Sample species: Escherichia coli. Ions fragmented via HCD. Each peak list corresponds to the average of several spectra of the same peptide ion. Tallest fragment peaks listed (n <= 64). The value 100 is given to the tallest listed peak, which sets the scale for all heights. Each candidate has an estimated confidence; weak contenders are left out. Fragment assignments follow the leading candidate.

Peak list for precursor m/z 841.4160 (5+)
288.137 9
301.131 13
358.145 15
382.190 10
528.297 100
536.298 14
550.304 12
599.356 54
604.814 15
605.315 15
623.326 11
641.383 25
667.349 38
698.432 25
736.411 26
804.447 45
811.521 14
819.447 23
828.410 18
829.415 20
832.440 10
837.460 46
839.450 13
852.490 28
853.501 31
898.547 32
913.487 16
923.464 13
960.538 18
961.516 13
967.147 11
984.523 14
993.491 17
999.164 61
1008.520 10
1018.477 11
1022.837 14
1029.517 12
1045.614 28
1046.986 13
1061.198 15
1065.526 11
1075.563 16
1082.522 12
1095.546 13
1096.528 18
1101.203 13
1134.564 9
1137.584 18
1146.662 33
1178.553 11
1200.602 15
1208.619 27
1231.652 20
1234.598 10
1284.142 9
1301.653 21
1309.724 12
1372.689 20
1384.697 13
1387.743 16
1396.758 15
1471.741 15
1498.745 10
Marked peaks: 528.297 (y4), 641.383 (y5), 804.447 (y6), 960.538 (y8), 1075.563 (y9), 1231.652 (y11), 1387.743 (y13), 1284.142 (y22(2+)), 999.164 (y26(3+)), 1022.837 (y27(3+)), 536.298 (b4), 623.326 (b5), 736.411 (b6), 837.460 (b7), 1137.584 (b9), 1208.619 (b10), 604.814 (b10(2+)), 605.315 (b5-18), 819.447 (b7-18), 288.137 (internal-TW), 301.131 (internal-WN), 358.145 (internal-PME), 382.190 (internal-PFH)
Ranking:
1. KYMLSLTWNAPMEAFTEKDQFFHGVGVDGVYLPFHK - 0.90
Molecular formula: C198H284N46O52S2
Calculated mass: 4202.0434 Da
Matched intensity: 44%
Source protein: NADPH:quinone oxidoreductase MdaB (mdaB, P0AEY5)
Taxon: Escherichia coli
Residues whose order the peaks leave open: K1-L4, W8-N9, P11-A14, F15-H23, G24-V25, G26-V27, G29-V30, P33-K36